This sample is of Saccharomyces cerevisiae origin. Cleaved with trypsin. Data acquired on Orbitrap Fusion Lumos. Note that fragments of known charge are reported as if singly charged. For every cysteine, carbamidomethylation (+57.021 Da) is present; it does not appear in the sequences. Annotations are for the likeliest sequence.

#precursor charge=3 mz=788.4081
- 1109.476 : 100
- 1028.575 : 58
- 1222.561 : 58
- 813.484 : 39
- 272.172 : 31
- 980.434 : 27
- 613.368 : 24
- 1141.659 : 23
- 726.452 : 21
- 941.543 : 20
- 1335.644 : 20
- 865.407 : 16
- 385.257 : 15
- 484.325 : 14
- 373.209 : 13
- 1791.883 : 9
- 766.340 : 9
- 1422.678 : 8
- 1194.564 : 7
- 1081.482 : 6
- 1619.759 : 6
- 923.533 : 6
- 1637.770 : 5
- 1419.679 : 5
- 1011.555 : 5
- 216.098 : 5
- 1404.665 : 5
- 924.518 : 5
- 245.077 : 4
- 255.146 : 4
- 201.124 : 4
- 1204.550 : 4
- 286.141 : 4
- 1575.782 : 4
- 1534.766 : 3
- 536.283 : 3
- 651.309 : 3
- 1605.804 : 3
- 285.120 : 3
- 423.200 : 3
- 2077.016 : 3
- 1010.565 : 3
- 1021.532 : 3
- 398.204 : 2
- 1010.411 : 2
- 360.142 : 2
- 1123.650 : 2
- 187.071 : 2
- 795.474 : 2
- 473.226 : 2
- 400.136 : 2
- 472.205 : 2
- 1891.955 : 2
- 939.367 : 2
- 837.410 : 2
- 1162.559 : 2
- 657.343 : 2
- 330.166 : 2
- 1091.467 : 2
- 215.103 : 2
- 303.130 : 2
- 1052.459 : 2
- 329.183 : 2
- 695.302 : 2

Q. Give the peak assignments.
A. 272.172 [y2 +PR]; 385.257 [y3 +I]; 484.325 [y4 +V]; 613.368 [y5 +E]; 726.452 [y6 +L]; 813.484 [y7 +S]; 941.543 [y8 +Q]; 1028.575 [y9 +S]; 1141.659 [y10 +L]; 286.141 [b3 +AVD]; 423.200 [b4 +H]; 536.283 [b5 +L]; 651.309 [b6 +D]; 766.340 [b7 +D]; 865.407 [b8 +V]; 980.434 [b9 +D]; 1109.476 [b10 +E]; 1222.561 [b11 +I]; 1335.644 [b12 +L]; 1422.678 [b13 +S]; 1637.770 [b15 +QS]; 255.146 [y2-17]; 795.474 [y7-18]; 923.533 [y8-18]; 924.518 [y8-17]; 1010.565 [y9-18]; 1011.555 [y9-17]; 1123.650 [y10-18]; 1091.467 [b10-18]; 1204.550 [b11-18]; 1404.665 [b13-18]; 1619.759 [b15-18]; 837.410 [a8]; 1081.482 [a10]; 1194.564 [a11]; 201.124 [int(LS)]; 215.103 [int(VD)]; 216.098 [int(SQ)]; 245.077 [int(DE)]; 285.120 [int(SQS-18)]; 303.130 [int(SQS)]; 329.183 [int(LSQ)]; 330.166 [int(SLE)]

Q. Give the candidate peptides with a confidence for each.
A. AVDHLDDVDEILSQSLEVIPR
Reliability: very strong, 99%

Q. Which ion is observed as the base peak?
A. Ion: b10. m/z: 1109.476. Corresponds to the first 10 residues (AVDHLDDVDE), charge 1+.

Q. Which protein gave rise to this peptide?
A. Acetyl-CoA carboxylase (ACC1, Q00955), residues 1179 to 1199.

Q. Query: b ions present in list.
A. b3, b4, b5, b6, b7, b8, b9, b10, b11, b12, b13 and b15.

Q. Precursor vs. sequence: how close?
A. Calculated m/z: 788.4078; error: +0.4 ppm.